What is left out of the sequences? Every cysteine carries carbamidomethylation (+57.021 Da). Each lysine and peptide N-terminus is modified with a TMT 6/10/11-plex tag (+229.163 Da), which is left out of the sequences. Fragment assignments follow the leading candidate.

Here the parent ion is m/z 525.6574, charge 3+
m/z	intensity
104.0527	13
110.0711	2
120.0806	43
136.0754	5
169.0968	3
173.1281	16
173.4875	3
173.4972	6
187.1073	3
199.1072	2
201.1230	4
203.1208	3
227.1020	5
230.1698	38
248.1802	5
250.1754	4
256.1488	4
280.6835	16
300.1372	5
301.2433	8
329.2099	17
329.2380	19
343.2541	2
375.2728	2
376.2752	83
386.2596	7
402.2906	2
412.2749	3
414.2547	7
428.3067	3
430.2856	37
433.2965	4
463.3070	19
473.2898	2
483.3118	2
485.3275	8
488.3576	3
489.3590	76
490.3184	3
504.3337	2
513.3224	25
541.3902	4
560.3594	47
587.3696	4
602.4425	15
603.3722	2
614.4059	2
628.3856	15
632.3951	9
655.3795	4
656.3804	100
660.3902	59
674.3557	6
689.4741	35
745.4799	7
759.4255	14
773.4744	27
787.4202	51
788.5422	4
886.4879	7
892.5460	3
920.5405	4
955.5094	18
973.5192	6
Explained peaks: y1 +K (376.2752) | y2 +L (489.3590) | y3 +L (602.4425) | y4 +S (689.4741) | y5 +V (788.5422) | b1 +V (329.2380) | b2 +T (430.2856) | b4 +PE (656.3804) | b5 +M (787.4202) | b6 +V (886.4879) | b7 +S (973.5192) | y5-NH3++ (386.2596) | b2-H2O (412.2749) | b7-H2O (955.5094) | a1 (301.2433) | a2 (402.2906) | a4 (628.3856) | a5 (759.4255) | VS-H2O internal (169.0968) | SL-CO internal (173.1281) | VS internal (187.1073) | TP internal (199.1072) | SL internal (201.1230) | PE internal (227.1020) | immonium M (104.0527) | whole tag (230.1698)
Top hit: VTPEMVSLLK [very strong, 99%]
PTMs: only the fixed ones; Chemical formula: C66[13C]8H129N13[15N]2O19S; Backbone bonds with an ion: 8 of 9; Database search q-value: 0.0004; Order not fixed by the main ion series: P3-E4

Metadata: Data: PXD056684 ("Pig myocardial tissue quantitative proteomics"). In terms of species, the sample is from Sus scrofa domesticus. Sample details: strain: Large White; material: myocardial tissue. Protease used: trypsin. The mass spectrometer used was Orbitrap Fusion, with HCD as the fragmentation method.